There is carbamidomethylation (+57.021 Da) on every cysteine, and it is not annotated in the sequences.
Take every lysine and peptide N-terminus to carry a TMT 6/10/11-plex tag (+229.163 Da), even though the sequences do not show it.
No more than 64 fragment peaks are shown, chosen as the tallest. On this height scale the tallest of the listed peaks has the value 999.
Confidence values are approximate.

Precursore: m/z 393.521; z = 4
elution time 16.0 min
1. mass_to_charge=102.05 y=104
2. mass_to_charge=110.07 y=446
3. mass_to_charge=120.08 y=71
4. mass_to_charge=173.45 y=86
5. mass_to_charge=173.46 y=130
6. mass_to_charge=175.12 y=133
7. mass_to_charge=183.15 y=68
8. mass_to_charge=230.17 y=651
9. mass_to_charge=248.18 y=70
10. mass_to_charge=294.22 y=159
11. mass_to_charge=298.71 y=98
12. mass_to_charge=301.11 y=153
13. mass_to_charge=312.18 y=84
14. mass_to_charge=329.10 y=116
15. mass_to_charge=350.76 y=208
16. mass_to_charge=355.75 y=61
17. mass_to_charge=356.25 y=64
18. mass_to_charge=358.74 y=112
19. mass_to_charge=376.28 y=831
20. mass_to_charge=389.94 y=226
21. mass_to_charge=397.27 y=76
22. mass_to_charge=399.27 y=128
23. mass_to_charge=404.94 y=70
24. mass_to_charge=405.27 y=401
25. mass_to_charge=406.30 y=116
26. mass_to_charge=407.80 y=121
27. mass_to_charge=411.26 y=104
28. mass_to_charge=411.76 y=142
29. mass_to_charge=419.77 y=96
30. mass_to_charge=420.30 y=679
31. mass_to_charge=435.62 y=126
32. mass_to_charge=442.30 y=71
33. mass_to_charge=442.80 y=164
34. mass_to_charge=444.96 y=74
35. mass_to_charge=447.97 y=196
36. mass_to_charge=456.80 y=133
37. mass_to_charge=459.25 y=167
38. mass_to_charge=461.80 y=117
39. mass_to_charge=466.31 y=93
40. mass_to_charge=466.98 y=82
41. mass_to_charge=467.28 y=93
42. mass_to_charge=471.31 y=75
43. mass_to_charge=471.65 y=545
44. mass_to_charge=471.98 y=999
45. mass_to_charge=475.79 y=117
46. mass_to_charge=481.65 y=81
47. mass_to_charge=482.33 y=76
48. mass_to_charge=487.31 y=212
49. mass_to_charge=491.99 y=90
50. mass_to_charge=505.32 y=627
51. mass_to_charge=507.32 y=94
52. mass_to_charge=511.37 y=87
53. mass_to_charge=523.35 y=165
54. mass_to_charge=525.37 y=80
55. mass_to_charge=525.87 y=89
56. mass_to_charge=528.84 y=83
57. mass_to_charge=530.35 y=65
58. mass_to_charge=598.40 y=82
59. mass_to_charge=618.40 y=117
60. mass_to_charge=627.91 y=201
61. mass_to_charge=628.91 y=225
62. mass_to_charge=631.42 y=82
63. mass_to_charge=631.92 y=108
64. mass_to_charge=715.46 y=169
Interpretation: KIRPLEK
Match probability: 99%
Molecular formula: C64[13C]12H134N15[15N]3O16 | Calculated mass: 1570.0539 Da | Intensity explained: 36% | Cleavages seen: 6 of 6 | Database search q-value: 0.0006 | Measured neutral mass: 1570.055 Da | Order not fixed by the main ion series: none
Ion assignments: 376.28 [y1], 420.30 [b3-NH3++], 230.17 [whole tag], 505.32 [y2], 487.31 [y2-H2O], 350.76 [b2++], 715.46 [y4], 294.22 [b1++], 399.27 [b6+++], 618.40 [y3], 102.05 [imm(E)], 525.87 [b5-NH3++ 13C], 598.40 [b6++], 525.37 [b5-NH3++]

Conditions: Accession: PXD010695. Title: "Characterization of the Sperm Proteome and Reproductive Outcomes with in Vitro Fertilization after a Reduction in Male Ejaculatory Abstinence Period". Sampled organism(s): Homo sapiens. Sample conditions: material: sperm from semen; clinical group: normal. Protease used: trypsin. MS instrument: Orbitrap Fusion | fragmentation: HCD.